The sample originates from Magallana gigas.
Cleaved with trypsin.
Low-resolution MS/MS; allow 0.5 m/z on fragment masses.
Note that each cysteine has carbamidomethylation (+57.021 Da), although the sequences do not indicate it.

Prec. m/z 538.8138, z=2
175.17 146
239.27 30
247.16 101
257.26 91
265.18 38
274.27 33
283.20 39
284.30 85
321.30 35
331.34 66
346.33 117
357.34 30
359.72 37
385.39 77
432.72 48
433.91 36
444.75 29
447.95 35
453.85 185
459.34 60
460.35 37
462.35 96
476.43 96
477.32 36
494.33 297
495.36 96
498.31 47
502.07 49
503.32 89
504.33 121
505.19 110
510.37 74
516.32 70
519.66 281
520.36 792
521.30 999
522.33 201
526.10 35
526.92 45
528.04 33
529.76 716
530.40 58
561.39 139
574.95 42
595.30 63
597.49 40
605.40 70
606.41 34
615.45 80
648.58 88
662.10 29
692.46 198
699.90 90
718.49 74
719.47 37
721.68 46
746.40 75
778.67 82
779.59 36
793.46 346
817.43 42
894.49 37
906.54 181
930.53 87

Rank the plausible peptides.
GLLTMVMALK [99%]

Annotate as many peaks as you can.
529.76 [precursor-H2O 2+], 793.46 [y7], 692.46 [y6], 453.85 [y8 2+], 906.54 [y8], 561.39 [y5], 462.35 [y4], 930.53 [b9], 284.30 [b3], 615.45 [b6], 385.39 [b4], 746.40 [b7], 510.37 [y9 2+], 516.32 [b5], 331.34 [y3], 498.31 [b5-H2O], 817.43 [b8], 357.34 [a4]